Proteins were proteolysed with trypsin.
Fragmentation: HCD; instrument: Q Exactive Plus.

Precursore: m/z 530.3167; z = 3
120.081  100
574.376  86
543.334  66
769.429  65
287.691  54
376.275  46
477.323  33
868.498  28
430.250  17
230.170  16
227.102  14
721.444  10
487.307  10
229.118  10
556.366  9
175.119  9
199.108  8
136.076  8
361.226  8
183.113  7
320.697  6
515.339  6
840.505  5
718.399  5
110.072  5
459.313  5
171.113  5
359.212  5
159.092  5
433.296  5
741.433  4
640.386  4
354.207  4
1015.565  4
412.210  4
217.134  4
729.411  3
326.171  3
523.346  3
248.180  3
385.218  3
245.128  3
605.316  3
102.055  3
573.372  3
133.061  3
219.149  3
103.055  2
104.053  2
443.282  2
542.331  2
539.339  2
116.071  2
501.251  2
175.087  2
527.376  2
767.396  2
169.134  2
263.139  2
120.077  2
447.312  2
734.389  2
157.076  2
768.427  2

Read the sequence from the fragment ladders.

The precursor sits at m/z 530.3167 with charge 3+, so the neutral mass is 1587.928 Da.

y series | from C-terminus | start H2O + H+ (19.018):
y1 376.275: +357.257 = K(+229.16)
y2 477.323: +101.048 = T
y3 574.376: +97.053 = P
y4 721.444: +147.068 = F
Last y ion to whole peptide (MH+): 867.49 = an open gap

b ions in order from the N-terminus, measured from a proton (1.007):
b1 359.212: +358.205 = E with the terminal +229.16
b2 430.250: +71.038 = A
b3 543.334: +113.084 = L/I
b4 640.386: +97.052 = P
b5 769.429: +129.043 = E
b6 868.498: +99.069 = V
b7 1015.565: +147.067 = F
MH+ less water exceeds the last b ion by 555.36, corresponding to an open gap

Match: [+229.1629]-EALPEVFPTK[+229.1629], calculated mass 1587.928 Da. Caveat: nothing in these steps tells L from I.

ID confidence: almost certain, 99%
Peak identities:
imm(E): 102.06
imm(F): 120.08
int. PT-28: 171.11
int. PT: 199.11
int. FP-28: 217.13
int. PE: 227.10
int. EV: 229.12
whole tag: 230.17
int. FP: 245.13
y3^2: 287.69
int. PEV: 326.17
b1: 359.21
y4^2: 361.23
y1: 376.28
b2: 430.25
y2-18: 459.31
y2: 477.32
a3: 515.34
b3: 543.33
y3-18: 556.37
y3: 574.38
b4: 640.39
y4: 721.44
a5: 741.43
b5: 769.43
a6: 840.51
b6: 868.50
b7: 1015.57